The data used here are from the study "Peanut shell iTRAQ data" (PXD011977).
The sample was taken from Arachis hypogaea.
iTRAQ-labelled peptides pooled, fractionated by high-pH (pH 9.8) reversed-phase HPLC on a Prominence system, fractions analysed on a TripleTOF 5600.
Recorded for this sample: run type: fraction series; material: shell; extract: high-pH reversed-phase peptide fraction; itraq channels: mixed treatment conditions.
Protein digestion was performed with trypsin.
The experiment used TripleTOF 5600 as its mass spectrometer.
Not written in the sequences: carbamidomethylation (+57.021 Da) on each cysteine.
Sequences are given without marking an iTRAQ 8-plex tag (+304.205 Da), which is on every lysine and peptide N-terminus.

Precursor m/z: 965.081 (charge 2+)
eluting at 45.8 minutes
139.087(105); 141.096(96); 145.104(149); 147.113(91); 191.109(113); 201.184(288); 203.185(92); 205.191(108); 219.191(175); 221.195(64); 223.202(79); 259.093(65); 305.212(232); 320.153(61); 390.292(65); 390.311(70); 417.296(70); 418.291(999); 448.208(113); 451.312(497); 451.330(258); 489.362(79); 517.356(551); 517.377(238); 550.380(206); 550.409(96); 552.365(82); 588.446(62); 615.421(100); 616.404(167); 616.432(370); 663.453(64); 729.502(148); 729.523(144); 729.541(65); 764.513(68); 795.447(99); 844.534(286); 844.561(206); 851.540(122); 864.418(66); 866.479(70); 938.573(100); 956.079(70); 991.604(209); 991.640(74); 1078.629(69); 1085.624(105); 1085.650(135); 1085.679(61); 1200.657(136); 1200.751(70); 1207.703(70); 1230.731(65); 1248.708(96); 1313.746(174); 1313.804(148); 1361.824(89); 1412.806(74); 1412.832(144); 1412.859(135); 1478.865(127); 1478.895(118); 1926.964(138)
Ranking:
#1 IVVLDFSSTLVK (0.99)
Modified residues: only the fixed ones; Formula: C76[13C]14H153N19[15N]2O24; Share of listed intensity explained: 52%; Species: Arachis hypogaea
Peak annotations:
139.087(105) unassigned; 141.096(96) unassigned; 145.104(149) unassigned; 147.113(91) unassigned; 191.109(113) unassigned; 201.184(288) unassigned; 203.185(92) unassigned; 205.191(108) unassigned; 219.191(175) unassigned; 221.195(64) unassigned; 223.202(79) unassigned; 259.093(65) unassigned; 305.212(232) intact tag; 320.153(61) unassigned; 390.292(65) a1; 390.311(70) unassigned; 417.296(70) unassigned; 418.291(999) b1; 448.208(113) unassigned; 451.312(497) y1; 451.330(258) unassigned; 489.362(79) a2; 517.356(551) b2; 517.377(238) unassigned; 550.380(206) y2; 550.409(96) unassigned; 552.365(82) unassigned; 588.446(62) unassigned; 615.421(100) unassigned; 616.404(167) unassigned; 616.432(370) b3; 663.453(64) y3; 729.502(148) unassigned; 729.523(144) b4; 729.541(65) unassigned; 764.513(68) y4; 795.447(99) unassigned; 844.534(286) b5; 844.561(206) unassigned; 851.540(122) y5; 864.418(66) unassigned; 866.479(70) unassigned; 938.573(100) y6; 956.079(70) parent-H2O++; 991.604(209) b6; 991.640(74) unassigned; 1078.629(69) b7; 1085.624(105) unassigned; 1085.650(135) y7; 1085.679(61) unassigned; 1200.657(136) y8; 1200.751(70) unassigned; 1207.703(70) unassigned; 1230.731(65) unassigned; 1248.708(96) b9-H2O; 1313.746(174) y9; 1313.804(148) unassigned; 1361.824(89) unassigned; 1412.806(74) unassigned; 1412.832(144) y10; 1412.859(135) unassigned; 1478.865(127) b11; 1478.895(118) unassigned; 1926.964(138) unassigned